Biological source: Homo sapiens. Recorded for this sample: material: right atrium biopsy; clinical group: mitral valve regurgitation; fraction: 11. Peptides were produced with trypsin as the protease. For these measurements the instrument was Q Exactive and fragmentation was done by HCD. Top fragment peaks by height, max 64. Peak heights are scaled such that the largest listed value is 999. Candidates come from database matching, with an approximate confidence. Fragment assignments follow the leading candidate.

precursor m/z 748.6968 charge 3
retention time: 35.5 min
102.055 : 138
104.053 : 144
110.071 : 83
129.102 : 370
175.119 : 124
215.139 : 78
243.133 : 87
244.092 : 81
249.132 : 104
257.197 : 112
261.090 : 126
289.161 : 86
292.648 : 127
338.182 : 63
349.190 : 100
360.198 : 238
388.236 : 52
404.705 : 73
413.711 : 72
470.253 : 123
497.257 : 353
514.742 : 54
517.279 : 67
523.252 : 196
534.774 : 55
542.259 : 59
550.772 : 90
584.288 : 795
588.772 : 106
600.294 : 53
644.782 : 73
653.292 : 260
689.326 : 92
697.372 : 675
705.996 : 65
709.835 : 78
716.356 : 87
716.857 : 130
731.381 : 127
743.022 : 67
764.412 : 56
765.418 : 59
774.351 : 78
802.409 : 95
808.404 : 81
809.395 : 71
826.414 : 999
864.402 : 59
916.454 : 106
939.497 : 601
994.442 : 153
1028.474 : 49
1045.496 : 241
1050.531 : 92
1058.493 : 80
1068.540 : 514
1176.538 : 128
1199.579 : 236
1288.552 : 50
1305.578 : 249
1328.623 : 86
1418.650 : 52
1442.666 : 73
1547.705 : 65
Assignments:
  102.055 imm E
  104.053 imm M
  110.071 imm H
  129.102 b2 2+
  175.119 y1
  215.139 EI-CO internal
  243.133 EI internal
  244.092 NE internal
  249.132 y4 2+
  257.197 b2
  261.090 ME internal
  289.161 y2
  292.648 y5 2+
  338.182 LSH internal
  349.190 y6 2+
  360.198 y3
  388.236 b3
  404.705 y7-H2O 2+
  413.711 y7 2+
  470.253 y8 2+
  497.257 y4
  514.742 b9-NH3 2+
  517.279 b4
  523.252 b9 2+
  534.774 y9 2+
  584.288 y5
  588.772 b10 2+
  600.294 y10 2+
  644.782 b11-NH3 2+
  653.292 b11 2+
  689.326 b6
  697.372 y6
  705.996 y18 3+
  709.835 b12 2+
  743.022 prec-NH3 3+
  774.351 b13 2+
  802.409 b7
  808.404 y7-H2O
  809.395 y7-NH3
  826.414 y7
  864.402 y15 2+
  916.454 b8
  939.497 y8
  994.442 y17 2+
  1028.474 b9-NH3
  1045.496 b9
  1050.531 y9-H2O
  1058.493 y18 2+
  1068.540 y9
  1176.538 b10
  1199.579 y10
  1288.552 b11-NH3
  1305.578 b11
  1328.623 y11
  1418.650 b12
  1442.666 y12
  1547.705 b13
Sequence: KKMEGDLNEMEIQ[+0.9840]LSHANR (confident)
Formula: C92H154N28O33S2
Calculated monoisotopic mass: 2243.0675 Da
Mass error: +0.5 ppm
Cleavages seen: 17 of 18
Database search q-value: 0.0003